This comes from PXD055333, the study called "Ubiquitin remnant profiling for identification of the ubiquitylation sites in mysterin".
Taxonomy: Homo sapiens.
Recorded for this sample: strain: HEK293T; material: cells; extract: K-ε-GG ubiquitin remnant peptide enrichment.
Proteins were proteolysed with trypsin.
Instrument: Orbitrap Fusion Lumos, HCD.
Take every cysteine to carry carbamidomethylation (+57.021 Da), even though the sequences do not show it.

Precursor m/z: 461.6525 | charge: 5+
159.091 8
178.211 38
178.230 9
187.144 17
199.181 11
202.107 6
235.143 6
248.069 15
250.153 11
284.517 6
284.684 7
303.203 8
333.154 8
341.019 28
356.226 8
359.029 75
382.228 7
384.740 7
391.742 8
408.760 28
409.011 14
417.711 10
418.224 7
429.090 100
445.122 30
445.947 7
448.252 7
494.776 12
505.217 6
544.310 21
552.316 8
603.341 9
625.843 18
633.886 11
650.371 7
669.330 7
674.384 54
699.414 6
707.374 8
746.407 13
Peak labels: y6 (746.407); y7^2 +K(+114.04) (494.776); y8^2 +V (544.310); y9^2 +Y (625.843); y10^2 +Y (707.374); b7^2 (382.228); a2 (187.144)
Possible peptides:
  LTLHGLQQYYVK(+114.04)LKDNEK (confidence 85%)
Elemental formula: C104H166N28O31
Theoretical neutral mass: 2303.2274 Da
Error: -0.5 ppm
Backbone bonds with an ion: 6 of 17
Taxon: Homo sapiens
Precursor neutral mass: 2303.226 Da